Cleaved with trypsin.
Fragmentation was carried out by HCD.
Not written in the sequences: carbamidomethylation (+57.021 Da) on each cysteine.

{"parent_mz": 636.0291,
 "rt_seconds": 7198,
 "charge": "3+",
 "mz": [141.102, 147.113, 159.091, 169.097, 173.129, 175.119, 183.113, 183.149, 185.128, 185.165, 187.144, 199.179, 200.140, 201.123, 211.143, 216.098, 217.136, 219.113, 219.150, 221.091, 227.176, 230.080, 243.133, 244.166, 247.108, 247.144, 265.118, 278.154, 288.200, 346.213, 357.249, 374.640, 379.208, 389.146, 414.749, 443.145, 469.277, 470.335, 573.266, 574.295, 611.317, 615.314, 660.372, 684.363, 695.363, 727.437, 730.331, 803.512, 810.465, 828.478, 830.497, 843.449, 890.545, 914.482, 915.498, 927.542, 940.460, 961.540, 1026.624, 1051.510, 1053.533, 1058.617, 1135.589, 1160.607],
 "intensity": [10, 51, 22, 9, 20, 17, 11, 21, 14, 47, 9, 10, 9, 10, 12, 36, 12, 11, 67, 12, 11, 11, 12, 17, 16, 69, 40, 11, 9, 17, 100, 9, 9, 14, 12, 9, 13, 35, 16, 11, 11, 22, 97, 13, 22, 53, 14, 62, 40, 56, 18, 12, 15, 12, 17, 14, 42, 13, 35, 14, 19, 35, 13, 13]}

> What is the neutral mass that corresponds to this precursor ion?
1905.065 Da; that is (m/z − 1.00728) times 3.

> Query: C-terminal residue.
K (lysine).

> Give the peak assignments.
mz,ion
147.113,y1 +K
357.249,y3 +PL
470.335,y4 +L
803.512,y7 +GYL
890.545,y8 +S
660.372,b6
379.208,b7 2+ +P
828.478,b8 +A
915.498,b9 +S
1160.607,b12 +TSG
211.143,b2-NH3
141.102,b3-H2O 2+
810.465,b8-H2O

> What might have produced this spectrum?
KVAFVDPASTSGYLLPLK
Probability correct: 99%
Also possible: none

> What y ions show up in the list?
y1, y3, y4, y7 and y8.

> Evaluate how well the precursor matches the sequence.
By calculation the m/z is 636.0277, which means an error of +2.3 ppm.